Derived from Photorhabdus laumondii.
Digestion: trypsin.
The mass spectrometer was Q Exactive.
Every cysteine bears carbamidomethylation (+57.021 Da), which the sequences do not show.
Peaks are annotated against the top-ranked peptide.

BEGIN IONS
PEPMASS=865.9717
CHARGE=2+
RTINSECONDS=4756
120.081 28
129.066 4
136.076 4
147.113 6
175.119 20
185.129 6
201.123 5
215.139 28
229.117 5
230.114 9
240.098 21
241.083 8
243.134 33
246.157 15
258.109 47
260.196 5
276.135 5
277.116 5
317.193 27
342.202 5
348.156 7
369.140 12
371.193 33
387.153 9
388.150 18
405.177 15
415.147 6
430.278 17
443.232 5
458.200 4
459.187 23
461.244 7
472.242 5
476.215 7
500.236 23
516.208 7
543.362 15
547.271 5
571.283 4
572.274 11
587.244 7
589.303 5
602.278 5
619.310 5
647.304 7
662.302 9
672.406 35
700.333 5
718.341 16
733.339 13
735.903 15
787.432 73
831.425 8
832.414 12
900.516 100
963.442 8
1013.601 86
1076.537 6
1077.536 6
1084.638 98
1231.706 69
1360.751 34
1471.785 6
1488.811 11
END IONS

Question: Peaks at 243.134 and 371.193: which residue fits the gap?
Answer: Gap of 128.059 observed, consistent with residue mass 128.059 for glutamine (Q).

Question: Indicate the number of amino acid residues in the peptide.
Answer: Its length is 15 residues.

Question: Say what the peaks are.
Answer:
mz,ion
175.119,y1
246.157,y2
317.193,y3
430.278,y4
543.362,y5
672.406,y6
787.432,y7
900.516,y8
1013.601,y9
1084.638,y10
1231.706,y11
1360.751,y12
1488.811,y13
243.134,b2
371.193,b3
500.236,b4
647.304,b5
718.341,b6
831.425,b7
1471.785,y13-17
735.903,y13-18^2
700.333,b6-18
215.139,a2
472.242,a4
619.310,a5
185.129,internal AL
201.123,internal LD-28
229.117,internal LD
230.114,internal EQ-28
240.098,internal EQ-18
258.109,internal EQ
277.116,internal EF
342.202,internal LLD
348.156,internal EFA
369.140,internal EQE-18
387.153,internal EQE
405.177,internal QEF
461.244,internal EFAL
476.215,internal QEFA
120.081,F immonium

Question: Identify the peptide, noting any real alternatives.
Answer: LEQEFALLDELLAAR
Conf.: 99%
Lower-ranked matches: none

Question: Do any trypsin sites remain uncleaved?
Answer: None present.

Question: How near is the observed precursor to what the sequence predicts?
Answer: The deviation from the calculated m/z of 865.9698 is +2.2 ppm.

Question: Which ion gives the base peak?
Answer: Peak m/z 900.516 -> y8: the last 8 residues (LDELLAAR), charge 1+.